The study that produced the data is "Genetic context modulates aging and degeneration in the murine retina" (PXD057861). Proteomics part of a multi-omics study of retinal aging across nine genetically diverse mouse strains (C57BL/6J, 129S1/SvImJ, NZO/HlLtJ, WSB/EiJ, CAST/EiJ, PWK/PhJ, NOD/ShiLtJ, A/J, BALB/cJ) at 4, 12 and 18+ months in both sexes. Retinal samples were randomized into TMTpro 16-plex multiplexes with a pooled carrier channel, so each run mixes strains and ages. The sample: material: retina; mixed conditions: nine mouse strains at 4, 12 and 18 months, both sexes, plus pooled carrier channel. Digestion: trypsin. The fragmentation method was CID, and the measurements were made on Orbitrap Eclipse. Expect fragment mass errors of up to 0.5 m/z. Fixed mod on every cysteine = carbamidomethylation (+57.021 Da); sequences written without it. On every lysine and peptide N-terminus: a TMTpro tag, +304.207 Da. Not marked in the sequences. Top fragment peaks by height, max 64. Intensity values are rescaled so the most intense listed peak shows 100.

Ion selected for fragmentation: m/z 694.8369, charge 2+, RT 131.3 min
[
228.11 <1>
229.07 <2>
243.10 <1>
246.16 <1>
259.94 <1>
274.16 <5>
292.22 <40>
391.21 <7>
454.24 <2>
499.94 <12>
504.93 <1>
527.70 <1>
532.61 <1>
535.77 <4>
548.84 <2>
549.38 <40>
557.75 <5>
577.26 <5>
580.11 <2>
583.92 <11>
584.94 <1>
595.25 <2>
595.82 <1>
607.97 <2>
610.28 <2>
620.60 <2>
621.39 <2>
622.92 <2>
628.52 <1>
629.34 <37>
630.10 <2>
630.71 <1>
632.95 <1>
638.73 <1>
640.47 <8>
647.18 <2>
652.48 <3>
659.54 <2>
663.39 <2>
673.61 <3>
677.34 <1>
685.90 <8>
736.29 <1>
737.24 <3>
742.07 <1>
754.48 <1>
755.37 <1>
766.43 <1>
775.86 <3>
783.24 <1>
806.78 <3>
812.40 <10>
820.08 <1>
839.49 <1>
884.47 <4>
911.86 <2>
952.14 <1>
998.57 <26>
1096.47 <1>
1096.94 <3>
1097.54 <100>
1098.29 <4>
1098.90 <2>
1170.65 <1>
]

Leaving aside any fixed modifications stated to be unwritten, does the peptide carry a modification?
None.

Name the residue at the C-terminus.
L/I = leucine or isoleucine.

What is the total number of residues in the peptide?
Length: 8 residues.

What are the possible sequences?
* AEFCWVCL (prob. 0.99)

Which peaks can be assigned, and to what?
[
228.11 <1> ?
229.07 <2> ?
243.10 <1> ?
246.16 <1> ?
259.94 <1> ?
274.16 <5> y(2)-H2O
292.22 <40> y(2)
391.21 <7> y(3)
454.24 <2> ?
499.94 <12> ?
504.93 <1> ?
527.70 <1> ?
532.61 <1> ?
535.77 <4> ?
548.84 <2> ?
549.38 <40> ?
557.75 <5> ?
577.26 <5> y(4)
580.11 <2> ?
583.92 <11> ?
584.94 <1> ?
595.25 <2> ?
595.82 <1> ?
607.97 <2> ?
610.28 <2> ?
620.60 <2> ?
621.39 <2> ?
622.92 <2> ?
628.52 <1> ?
629.34 <37> ?
630.10 <2> ?
630.71 <1> ?
632.95 <1> ?
638.73 <1> ?
640.47 <8> ?
647.18 <2> ?
652.48 <3> b(3)
659.54 <2> ?
663.39 <2> ?
673.61 <3> ?
677.34 <1> ?
685.90 <8> precursor-H2O²⁺
736.29 <1> ?
737.24 <3> y(5)
742.07 <1> ?
754.48 <1> ?
755.37 <1> ?
766.43 <1> ?
775.86 <3> ?
783.24 <1> ?
806.78 <3> ?
812.40 <10> b(4)
820.08 <1> ?
839.49 <1> ?
884.47 <4> y(6)
911.86 <2> ?
952.14 <1> ?
998.57 <26> b(5)
1096.47 <1> ?
1096.94 <3> ?
1097.54 <100> b(6)
1098.29 <4> ?
1098.90 <2> ?
1170.65 <1> ?
]

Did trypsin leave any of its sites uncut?
There are none.

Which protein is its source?
E3 ubiquitin-protein ligase ARIH1 (Arih1, Q9Z1K5), residues 367 to 374.

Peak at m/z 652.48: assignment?
The peak at m/z 652.48 is the ion b(3), which here means the first 3 residues (AEF), charge 1+.